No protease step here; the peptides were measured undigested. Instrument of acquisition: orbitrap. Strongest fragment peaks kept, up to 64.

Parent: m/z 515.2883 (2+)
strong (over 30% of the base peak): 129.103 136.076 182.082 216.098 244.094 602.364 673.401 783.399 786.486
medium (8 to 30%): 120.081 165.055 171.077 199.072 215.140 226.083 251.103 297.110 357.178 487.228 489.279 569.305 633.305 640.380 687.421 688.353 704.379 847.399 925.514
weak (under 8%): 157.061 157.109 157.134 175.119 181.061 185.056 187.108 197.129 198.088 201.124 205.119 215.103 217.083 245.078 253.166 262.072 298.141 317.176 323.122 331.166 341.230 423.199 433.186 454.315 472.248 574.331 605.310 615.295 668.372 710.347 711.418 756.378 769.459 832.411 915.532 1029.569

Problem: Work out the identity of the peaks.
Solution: 205.119 (y2), 489.279 (y4), 602.364 (y5), 673.401 (y6), 786.486 (y7), 915.532 (y8), 244.094 (b2), 357.178 (b3), 187.108 (y2-H2O), 472.248 (y4-NH3), 769.459 (y7-NH3), 226.083 (b2-H2O), 216.098 (a2), 1029.569 (prec), 341.230 (int. ALR), 454.315 (int. LALR)

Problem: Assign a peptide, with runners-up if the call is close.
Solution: NELALRQSV (confidence 99%)